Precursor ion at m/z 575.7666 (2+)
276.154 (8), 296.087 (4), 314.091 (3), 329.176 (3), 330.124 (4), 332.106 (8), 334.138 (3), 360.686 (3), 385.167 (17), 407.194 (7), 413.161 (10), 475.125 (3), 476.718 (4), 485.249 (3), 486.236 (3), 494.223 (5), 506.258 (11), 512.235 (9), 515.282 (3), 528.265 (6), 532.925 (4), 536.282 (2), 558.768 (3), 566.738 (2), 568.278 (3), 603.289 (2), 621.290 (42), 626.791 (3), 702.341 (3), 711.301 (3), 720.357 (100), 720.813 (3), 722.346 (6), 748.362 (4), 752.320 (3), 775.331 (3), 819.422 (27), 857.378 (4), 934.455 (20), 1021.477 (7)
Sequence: ESDVVDVMEK, very strong
PTMs: none; Calculated mass: 1149.5224 Da; Precursor mass error: -3.2 ppm; Matched intensity: 72%; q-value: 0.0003; Protein: Sorbin and SH3 domain-containing protein 2 (Sorbs2, Q3UTJ2)
Interpreted peaks:
276.154 8 y2+
296.087 4 ?
314.091 3 ?
329.176 3 ?
330.124 4 ?
332.106 8 b3+
334.138 3 ?
360.686 3 y6++
385.167 17 ?
407.194 7 y3+
413.161 10 b4-H2O+
475.125 3 ?
476.718 4 ?
485.249 3 ?
486.236 3 ?
494.223 5 ?
506.258 11 y4+
512.235 9 b5-H2O+
515.282 3 ?
528.265 6 ?
532.925 4 ?
536.282 2 ?
558.768 3 ?
566.738 2 ?
568.278 3 ?
603.289 2 y5-H2O+
621.290 42 y5+
626.791 3 ?
702.341 3 y6-H2O+
711.301 3 ?
720.357 100 y6+
720.813 3 ?
722.346 6 ?
748.362 4 ?
752.320 3 ?
775.331 3 ?
819.422 27 y7+
857.378 4 b8-H2O+
934.455 20 y8+
1021.477 7 y9+

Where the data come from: The sample was taken from Mus musculus. Sample details: material: sperm from caudal epididymis; time: 8 weeks old; multiplexed genotypes: Tmem232 knockout and wild type. Digestion protease: trypsin. The instrument in this experiment was timsTOF Pro. The peak lists were processed by MaxQuant, which moves fragments of known charge to their 1+ m/z.